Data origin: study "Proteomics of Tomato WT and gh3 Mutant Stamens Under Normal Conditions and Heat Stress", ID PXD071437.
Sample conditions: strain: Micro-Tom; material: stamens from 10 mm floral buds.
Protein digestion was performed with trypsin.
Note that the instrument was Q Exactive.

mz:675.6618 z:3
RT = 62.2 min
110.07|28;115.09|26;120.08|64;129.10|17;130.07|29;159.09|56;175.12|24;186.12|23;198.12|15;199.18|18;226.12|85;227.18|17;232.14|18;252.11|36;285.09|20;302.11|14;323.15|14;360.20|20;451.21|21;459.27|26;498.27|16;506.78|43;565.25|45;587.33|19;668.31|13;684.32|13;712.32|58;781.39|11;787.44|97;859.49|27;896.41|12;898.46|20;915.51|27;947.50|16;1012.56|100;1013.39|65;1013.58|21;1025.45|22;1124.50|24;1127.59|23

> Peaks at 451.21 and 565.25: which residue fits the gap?
The spacing of 114.04 matches asparagine (N), whose residue mass is 114.04.

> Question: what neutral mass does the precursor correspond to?
The calculation (m/z − 1.00728) × 3 returns 2023.964 Da.

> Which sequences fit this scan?
HNAQNFWDPQISQVQGR
Match probability: 99%

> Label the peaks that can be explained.
110.07 → Imm-H
120.08 → Imm-F
159.09 → Imm-W
175.12 → y1
198.12 → int. PQ-CO
226.12 → int. PQ
232.14 → y2
252.11 → b2
302.11 → int. WD
323.15 → b3
360.20 → y3
451.21 → b4
459.27 → y4
498.27 → y9-NH3 2+
506.78 → y9 2+
565.25 → b5
587.33 → y5
684.32 → a6
712.32 → b6
787.44 → y7
915.51 → y8
1012.56 → y9
1127.59 → y10

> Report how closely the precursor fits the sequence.
The deviation from the calculated m/z of 675.6610 is +1.1 ppm.

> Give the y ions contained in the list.
y1, y2, y3, y4, y5, y7, y8, y9 and y10.

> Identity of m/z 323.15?
m/z 323.15 is assigned as b3, that is, the first 3 residues (HNA), charge 1+.

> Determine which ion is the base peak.
It is y9 at m/z 1012.56: the last 9 residues (PQISQVQGR), charge 1+.